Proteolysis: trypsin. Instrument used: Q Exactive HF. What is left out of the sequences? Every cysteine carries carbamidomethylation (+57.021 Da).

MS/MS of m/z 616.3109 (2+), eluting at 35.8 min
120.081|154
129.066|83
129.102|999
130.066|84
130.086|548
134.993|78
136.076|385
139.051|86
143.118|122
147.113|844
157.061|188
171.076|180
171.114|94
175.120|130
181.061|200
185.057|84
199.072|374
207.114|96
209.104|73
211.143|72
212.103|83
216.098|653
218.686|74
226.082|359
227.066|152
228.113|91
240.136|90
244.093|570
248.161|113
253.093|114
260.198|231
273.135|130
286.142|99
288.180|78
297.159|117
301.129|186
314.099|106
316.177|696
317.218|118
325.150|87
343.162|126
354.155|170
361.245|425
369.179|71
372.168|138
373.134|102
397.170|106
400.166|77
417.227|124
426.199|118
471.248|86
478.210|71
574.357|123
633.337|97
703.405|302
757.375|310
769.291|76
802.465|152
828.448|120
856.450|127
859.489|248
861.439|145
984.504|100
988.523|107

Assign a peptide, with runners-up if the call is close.
NEEGVENVTLK, probability 0.99

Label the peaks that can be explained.
mz,ion
129.10,y_1-H2O+
130.09,y_1-NH3+
147.11,y_1+
216.10,a_2+
226.08,b_2-H2O+
227.07,b_2-NH3+
244.09,b_2+
260.20,y_2+
286.14,int. EGV
325.15,int. VEN-H2O
343.16,int. VEN
361.25,y_3+
373.13,b_3+
574.36,y_5+
703.41,y_6+
802.47,y_7+
859.49,y_8+
988.52,y_9+

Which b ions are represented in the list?
b2 and b3.

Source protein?
Dimethyl sulfoxide reductase chain A (dmsA, B4EZ02, Proteus mirabilis), residues 678 to 688.

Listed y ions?
y1, y2, y3, y5, y6, y7, y8 and y9.

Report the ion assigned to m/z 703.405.
The ion y_6+ gives the peak at m/z 703.405; it corresponds to the last 6 residues (ENVTLK), charge 1+.